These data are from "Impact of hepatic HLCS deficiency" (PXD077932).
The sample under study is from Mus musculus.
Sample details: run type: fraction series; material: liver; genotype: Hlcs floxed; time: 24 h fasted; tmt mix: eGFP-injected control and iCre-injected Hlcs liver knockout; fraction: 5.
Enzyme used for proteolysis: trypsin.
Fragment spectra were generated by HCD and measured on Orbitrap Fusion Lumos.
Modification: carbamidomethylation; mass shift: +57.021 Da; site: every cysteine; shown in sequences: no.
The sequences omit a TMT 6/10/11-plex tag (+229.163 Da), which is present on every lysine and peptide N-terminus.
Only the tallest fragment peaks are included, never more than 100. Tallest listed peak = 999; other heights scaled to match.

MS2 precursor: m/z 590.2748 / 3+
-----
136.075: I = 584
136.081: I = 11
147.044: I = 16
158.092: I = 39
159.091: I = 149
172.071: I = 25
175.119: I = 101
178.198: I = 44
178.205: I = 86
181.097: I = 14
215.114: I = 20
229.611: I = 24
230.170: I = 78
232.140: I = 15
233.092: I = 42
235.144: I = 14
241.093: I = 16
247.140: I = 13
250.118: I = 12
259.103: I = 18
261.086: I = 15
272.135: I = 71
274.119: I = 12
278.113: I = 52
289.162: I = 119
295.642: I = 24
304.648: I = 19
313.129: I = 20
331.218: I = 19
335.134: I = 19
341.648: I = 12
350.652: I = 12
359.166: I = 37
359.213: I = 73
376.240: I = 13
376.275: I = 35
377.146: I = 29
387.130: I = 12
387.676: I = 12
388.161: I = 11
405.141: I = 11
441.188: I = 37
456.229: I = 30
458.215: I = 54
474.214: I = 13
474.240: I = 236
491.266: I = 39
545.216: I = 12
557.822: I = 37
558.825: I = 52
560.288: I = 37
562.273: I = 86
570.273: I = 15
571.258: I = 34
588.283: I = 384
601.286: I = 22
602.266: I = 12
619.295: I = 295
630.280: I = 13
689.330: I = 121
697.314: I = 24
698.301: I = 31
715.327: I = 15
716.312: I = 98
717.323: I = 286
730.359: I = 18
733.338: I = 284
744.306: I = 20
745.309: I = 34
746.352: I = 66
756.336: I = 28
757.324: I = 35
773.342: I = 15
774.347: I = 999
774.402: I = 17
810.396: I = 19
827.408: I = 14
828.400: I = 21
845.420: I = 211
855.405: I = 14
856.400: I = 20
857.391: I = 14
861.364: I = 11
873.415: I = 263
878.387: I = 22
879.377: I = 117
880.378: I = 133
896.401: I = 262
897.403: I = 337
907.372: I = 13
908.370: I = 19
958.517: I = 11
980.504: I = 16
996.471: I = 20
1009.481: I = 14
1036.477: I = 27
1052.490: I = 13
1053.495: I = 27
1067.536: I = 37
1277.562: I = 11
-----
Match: EDNEGVYNGSWGGR (0.99)
Formula: C72[13C]4H110N21[15N]O27
Theoretical neutral mass: 1767.8015 Da
Error: +0.6 ppm
Bonds covered: 12 of 13
Protein: Alpha-aminoadipic semialdehyde dehydrogenase (Aldh7a1, Q9DBF1)
Protein's organism: Mus musculus
Neutral mass: 1767.803 Da
Residues whose order the peaks leave open: S10-W11
Assigned peaks: 136.075: immonium Y; 158.092: y1-NH3; 159.091: immonium W; 172.071: internal-NG; 175.119: y1; 215.114: y2-NH3; 229.611: y4-NH3++; 230.170: whole tag; 232.140: y2; 241.093: internal-NGS-H2O; 250.118: internal-YN-CO; 259.103: internal-NGS; 272.135: y3-NH3; 274.119: internal-SW; 278.113: internal-YN; 289.162: y3; 331.218: a1; 335.134: internal-YNG; 359.213: b1; 388.161: internal-GSWG; 456.229: b2-H2O; 458.215: y4-NH3; 474.240: b2; 560.288: a3; 562.273: y5; 570.273: b3-H2O; 571.258: b3-NH3; 588.283: b3; 601.286: y6-H2O; 602.266: y6-NH3; 619.295: y6; 689.330: a4; 715.327: y7-H2O; 716.312: y7-NH3; 717.323: b4; 733.338: y7; 746.352: a5; 756.336: b5-H2O; 757.324: b5-NH3; 774.347: b5; 845.420: a6; 855.405: b6-H2O; 873.415: b6; 878.387: y8-H2O; 879.377: y8-NH3; 896.401: y8; 1036.477: b7; 1052.490: y10